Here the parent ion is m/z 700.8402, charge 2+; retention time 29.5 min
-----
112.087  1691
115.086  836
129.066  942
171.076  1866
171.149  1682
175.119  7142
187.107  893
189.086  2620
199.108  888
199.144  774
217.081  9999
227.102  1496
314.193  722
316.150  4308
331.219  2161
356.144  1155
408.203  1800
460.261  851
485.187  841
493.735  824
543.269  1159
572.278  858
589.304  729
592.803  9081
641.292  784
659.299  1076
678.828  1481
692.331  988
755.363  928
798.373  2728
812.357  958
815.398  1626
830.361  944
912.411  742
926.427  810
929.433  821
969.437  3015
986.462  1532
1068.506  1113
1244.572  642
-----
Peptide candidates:
1. TDVVGNPEEERR | 99%
Modified residues: none
Chemical formula: C56H93N19O23
Calculated mass: 1399.6692 Da
Error: -2.4 ppm
Matched intensity: 85%
Bonds covered: 9 of 11
Protein: SWI/SNF-related matrix-associated actin-dependent regulator of chromatin subfamily D member 1 (SMARCD1, Q96GM5)
Observed mass: 1399.666 Da
Cleavage: one end was not made by the enzyme
Order not shown by the fragments: T1-D2, P7-E8
Marked peaks:
mz,ion
112.087,imm. R-NH3
171.149,internal VV-CO
175.119,y1
189.086,a2
199.108,internal PE-CO
199.144,internal VV
217.081,b2
227.102,internal PE
314.193,y2-NH3
316.150,b3
331.219,y2
356.144,internal PEE
408.203,y6 2+
460.261,y3
485.187,internal PEEE
493.735,y8 2+
543.269,y9 2+
572.278,y4-NH3
589.304,y4
592.803,y10 2+
641.292,internal PEEER
692.331,precursor-NH3 2+
798.373,y6-NH3
815.398,y6
912.411,y7-NH3
929.433,y7
969.437,y8-NH3
986.462,y8
1068.506,y9-NH3

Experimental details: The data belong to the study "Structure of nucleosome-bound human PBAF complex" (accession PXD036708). The sample was sourced from Homo sapiens. Proteolysis was carried out with trypsin. Instrument used: Q Exactive. Fragmentation used: HCD.